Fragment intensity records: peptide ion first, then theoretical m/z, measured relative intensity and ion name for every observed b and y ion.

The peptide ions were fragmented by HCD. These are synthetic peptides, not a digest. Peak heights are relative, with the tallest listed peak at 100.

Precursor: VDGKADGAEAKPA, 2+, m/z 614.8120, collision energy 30
187.108 100 y2
215.103 3 b2
315.203 4 y3
386.240 5 y4
471.256 6 b5
507.764 26 y11^2
565.278 7 y12^2
586.283 5 b6
714.342 7 b8
758.368 4 y8
829.405 12 y9
843.384 10 b9
914.421 22 b10
1042.516 37 b11

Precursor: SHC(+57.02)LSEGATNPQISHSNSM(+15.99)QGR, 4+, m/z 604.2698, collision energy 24
225.098 5 b2
293.126 1 b5^2
386.158 3 b7^2
421.677 6 b8^2
453.214 37 y12^3
466.704 2 y8^2
472.201 9 b9^2
491.228 5 y13^3
498.213 5 b4
510.220 3 y9^2
524.911 3 y14^3
529.222 2 b10^2
566.762 4 y10^2
585.245 3 b5
630.791 5 y11^2
679.318 100 y12^2
714.288 3 b6
736.339 23 y13^2
771.309 7 b7
786.863 13 y14^2
795.341 2 y7
822.381 1 y15^2
842.346 15 b8
850.892 4 y16^2
943.394 6 b9
1019.432 1 y9
1057.437 6 b10
1132.516 1 y10

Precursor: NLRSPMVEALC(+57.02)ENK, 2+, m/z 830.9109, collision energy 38
147.113 47 y1
228.134 11 b2
261.156 61 y2
384.235 29 b3
464.239 25 b8^2
471.267 19 b4
499.758 14 b9^2
550.229 28 y4
663.313 10 y5
699.361 39 b6
717.347 12 y12^2
734.350 13 y6
798.429 41 b7
863.393 11 y7
927.472 100 b8
998.509 73 b9
1111.593 40 b10
1271.624 13 b11
1400.666 16 b12

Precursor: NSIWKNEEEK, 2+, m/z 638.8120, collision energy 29
147.113 18 y1
202.082 41 b2
276.155 23 y2
315.166 38 b3
405.198 5 y3
481.733 16 y7^2
501.246 11 b4
534.241 5 y4
538.275 27 y8^2
581.791 28 y9^2
648.284 32 y5
743.383 3 b6
776.378 41 y6
872.426 5 b7
962.458 100 y7
1001.469 12 b8
1075.542 18 y8
1130.511 7 b9

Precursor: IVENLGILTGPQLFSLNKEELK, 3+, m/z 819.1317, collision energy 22
213.160 26 b2
260.197 2 y2
342.202 8 b3
456.245 17 b4
569.329 27 b5
626.351 5 b6
723.404 6 y12^2
739.435 8 b7
751.914 34 y13^2
802.438 35 y14^2
852.519 3 b8
858.980 51 y15^2
915.522 15 y16^2
944.033 100 y17^2
953.567 4 b9
1000.575 12 y18^2
1057.596 15 y19^2
1122.118 31 y20^2
1171.652 2 y21^2

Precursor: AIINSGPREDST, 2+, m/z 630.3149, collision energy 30
185.128 54 b2
298.213 15 b3
352.664 6 y6^2
381.175 2 y7^2
412.255 4 b4
424.691 4 y8^2
481.712 6 y9^2
499.287 5 b5
538.254 9 y10^2
607.268 2 y5
704.321 44 y6
761.342 63 y7
848.374 73 y8
962.417 100 y9
1075.501 44 y10

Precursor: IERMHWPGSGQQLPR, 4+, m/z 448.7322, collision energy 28
136.589 5 y2^2
175.119 27 y1
193.132 1 y3^2
243.134 5 b2
257.161 2 y4^2
272.172 100 y2
385.256 42 y3
399.235 1 b3
427.211 25 b6^2
469.891 1 b12^3
470.254 4 y9^2
475.737 5 b7^2
504.248 19 b8^2
513.314 43 y4
530.276 2 b4
547.764 18 b9^2
560.279 2 y14^3
563.294 1 y10^2
576.274 35 b10^2
640.304 40 b11^2
667.334 23 b5
704.333 23 b12^2
853.414 35 b6